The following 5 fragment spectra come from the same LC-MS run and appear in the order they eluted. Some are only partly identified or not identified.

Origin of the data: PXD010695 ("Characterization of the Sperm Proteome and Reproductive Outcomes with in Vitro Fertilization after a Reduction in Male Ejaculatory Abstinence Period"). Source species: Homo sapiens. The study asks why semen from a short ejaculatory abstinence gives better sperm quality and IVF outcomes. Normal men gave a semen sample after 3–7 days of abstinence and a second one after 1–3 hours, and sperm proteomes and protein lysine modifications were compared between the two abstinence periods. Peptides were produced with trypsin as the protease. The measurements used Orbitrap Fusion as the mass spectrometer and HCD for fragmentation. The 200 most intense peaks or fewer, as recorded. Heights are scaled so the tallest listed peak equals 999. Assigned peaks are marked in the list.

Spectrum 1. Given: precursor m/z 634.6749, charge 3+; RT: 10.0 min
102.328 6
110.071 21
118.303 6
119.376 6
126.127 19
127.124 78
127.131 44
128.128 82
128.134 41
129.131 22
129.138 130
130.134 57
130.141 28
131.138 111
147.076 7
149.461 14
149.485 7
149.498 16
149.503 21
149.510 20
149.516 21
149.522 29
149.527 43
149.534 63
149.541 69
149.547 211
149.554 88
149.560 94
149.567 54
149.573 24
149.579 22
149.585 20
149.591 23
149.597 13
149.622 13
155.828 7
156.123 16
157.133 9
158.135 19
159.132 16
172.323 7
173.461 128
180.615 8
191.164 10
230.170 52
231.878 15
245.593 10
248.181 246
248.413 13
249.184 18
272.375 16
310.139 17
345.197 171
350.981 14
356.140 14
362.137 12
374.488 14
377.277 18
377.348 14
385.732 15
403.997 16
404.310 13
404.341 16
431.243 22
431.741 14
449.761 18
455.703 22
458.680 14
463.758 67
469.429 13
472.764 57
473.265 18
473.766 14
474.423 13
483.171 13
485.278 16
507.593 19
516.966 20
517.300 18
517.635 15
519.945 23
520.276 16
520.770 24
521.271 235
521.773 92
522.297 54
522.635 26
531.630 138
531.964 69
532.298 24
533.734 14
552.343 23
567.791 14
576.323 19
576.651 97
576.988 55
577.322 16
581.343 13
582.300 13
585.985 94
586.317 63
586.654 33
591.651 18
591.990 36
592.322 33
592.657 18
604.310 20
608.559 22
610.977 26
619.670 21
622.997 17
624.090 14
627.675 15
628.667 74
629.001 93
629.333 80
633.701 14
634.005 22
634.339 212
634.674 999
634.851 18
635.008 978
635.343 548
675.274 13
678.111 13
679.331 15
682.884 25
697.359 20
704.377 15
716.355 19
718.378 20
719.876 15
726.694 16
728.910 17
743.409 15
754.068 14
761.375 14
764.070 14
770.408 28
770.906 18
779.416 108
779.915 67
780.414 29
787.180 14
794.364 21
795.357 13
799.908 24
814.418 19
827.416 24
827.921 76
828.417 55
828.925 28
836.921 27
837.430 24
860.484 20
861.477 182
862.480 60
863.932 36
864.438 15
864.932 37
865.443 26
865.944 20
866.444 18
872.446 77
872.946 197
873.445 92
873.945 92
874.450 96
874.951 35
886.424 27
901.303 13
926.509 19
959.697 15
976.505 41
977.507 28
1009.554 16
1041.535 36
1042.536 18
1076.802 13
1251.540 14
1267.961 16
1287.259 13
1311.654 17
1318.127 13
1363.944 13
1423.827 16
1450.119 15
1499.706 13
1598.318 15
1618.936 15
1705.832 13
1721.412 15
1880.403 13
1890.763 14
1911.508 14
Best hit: none found
Observed mass: 1901.003 Da

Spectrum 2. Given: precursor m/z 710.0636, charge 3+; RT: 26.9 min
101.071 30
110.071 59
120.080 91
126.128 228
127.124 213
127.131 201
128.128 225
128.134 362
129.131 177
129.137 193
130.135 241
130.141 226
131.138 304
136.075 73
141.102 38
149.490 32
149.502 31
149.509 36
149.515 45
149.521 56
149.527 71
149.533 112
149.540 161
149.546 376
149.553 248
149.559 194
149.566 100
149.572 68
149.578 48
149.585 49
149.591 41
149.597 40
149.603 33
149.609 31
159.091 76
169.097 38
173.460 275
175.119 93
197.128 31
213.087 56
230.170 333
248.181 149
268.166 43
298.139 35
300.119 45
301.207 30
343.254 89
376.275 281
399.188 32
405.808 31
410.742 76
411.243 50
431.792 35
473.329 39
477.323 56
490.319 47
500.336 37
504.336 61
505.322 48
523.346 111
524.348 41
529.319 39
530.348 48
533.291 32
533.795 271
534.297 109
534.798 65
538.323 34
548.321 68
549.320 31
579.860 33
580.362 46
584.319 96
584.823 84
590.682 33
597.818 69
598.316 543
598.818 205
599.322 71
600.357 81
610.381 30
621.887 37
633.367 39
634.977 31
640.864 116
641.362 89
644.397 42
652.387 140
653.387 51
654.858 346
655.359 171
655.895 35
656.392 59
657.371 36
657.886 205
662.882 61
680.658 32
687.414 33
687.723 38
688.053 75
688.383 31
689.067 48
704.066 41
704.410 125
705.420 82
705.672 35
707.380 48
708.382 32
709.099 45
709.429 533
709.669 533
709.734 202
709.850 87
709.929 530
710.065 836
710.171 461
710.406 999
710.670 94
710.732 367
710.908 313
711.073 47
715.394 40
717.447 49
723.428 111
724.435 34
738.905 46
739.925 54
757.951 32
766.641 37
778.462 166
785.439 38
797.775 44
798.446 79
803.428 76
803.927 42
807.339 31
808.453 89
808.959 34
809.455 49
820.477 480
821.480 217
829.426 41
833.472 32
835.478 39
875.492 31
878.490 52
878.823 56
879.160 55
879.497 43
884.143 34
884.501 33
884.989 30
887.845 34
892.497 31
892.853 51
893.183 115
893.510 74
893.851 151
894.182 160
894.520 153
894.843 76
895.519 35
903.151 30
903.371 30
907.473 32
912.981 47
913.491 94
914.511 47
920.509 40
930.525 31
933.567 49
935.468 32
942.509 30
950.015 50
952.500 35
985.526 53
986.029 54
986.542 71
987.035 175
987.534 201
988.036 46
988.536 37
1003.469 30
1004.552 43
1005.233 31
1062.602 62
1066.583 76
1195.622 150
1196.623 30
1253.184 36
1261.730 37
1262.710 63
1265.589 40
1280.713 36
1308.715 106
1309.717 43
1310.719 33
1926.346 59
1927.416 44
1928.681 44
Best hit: no confident match
Observed mass: 2127.169 Da

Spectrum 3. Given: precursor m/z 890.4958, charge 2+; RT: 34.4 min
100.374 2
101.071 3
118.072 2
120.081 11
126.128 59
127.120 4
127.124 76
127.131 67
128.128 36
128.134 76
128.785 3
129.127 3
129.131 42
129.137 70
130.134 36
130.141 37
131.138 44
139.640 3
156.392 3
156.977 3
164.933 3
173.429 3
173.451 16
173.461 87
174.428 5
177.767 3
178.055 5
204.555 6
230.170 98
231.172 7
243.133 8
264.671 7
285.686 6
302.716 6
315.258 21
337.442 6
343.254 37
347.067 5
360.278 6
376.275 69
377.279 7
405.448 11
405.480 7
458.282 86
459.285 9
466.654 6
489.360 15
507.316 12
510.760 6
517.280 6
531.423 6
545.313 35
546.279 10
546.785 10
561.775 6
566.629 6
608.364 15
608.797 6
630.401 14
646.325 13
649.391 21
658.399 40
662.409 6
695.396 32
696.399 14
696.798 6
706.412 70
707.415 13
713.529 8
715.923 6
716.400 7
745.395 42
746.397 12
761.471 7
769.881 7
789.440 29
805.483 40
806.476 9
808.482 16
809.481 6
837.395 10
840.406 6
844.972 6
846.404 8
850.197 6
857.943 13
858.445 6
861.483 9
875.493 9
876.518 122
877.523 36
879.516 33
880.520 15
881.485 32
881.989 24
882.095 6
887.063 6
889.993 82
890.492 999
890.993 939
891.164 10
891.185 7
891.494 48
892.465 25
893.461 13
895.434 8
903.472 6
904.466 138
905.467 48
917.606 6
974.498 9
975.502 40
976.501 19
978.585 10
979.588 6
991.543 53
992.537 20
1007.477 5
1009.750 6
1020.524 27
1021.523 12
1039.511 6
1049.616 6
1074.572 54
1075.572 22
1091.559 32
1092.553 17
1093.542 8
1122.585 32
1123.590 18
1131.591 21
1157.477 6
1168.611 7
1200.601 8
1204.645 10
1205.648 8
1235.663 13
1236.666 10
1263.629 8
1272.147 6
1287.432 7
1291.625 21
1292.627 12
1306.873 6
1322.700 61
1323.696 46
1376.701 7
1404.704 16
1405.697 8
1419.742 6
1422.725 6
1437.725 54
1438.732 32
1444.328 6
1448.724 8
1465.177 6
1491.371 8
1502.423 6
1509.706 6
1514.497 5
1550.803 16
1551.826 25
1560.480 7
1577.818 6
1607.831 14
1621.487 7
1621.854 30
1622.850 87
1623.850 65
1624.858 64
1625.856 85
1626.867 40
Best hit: no confident match
Observed mass: 1778.977 Da

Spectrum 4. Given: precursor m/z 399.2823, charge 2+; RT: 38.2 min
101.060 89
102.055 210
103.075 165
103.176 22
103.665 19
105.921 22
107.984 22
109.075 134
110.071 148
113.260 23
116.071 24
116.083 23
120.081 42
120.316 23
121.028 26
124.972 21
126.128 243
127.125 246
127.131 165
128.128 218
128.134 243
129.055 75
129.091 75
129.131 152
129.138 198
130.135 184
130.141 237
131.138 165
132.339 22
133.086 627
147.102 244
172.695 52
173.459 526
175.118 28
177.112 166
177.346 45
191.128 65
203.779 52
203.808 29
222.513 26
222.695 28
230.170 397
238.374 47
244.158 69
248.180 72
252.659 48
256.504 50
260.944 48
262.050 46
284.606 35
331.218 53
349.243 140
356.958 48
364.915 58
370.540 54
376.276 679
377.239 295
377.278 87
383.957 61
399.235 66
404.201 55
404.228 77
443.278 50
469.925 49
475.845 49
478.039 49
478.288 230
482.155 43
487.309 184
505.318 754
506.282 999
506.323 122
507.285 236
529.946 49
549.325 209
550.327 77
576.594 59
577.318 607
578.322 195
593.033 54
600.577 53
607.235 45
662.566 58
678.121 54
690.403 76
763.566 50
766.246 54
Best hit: no reliable match
Observed mass: 796.550 Da

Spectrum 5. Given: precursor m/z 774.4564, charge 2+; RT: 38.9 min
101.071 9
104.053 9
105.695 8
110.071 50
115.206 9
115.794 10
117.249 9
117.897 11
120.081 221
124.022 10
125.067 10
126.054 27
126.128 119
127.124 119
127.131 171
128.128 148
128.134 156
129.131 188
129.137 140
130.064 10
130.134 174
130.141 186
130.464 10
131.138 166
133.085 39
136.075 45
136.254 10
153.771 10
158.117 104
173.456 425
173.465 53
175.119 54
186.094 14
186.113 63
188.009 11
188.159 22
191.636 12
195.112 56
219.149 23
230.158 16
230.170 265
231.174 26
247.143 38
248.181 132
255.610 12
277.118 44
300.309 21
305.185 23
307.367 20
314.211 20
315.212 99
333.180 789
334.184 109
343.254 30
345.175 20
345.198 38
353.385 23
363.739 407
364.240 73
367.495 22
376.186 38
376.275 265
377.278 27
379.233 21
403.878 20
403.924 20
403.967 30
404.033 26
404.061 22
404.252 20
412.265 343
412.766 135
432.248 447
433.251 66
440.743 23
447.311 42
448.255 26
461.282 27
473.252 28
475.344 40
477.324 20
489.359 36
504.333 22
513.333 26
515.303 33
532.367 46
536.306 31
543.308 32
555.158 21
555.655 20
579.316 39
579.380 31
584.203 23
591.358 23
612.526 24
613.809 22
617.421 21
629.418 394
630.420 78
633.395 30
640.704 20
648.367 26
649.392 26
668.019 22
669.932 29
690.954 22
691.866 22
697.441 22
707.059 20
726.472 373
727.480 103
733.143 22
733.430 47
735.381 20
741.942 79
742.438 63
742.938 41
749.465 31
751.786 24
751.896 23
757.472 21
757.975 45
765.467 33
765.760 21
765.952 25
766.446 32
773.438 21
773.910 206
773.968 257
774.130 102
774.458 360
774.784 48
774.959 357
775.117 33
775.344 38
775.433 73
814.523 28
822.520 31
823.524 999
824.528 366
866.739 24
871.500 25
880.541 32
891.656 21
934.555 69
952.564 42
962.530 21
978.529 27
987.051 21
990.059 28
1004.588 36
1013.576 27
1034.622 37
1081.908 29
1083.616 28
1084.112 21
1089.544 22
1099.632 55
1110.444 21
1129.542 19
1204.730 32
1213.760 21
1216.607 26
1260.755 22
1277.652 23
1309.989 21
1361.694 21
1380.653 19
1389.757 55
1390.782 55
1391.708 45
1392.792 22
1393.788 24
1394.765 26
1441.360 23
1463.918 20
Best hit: not identified
Observed mass: 1546.898 Da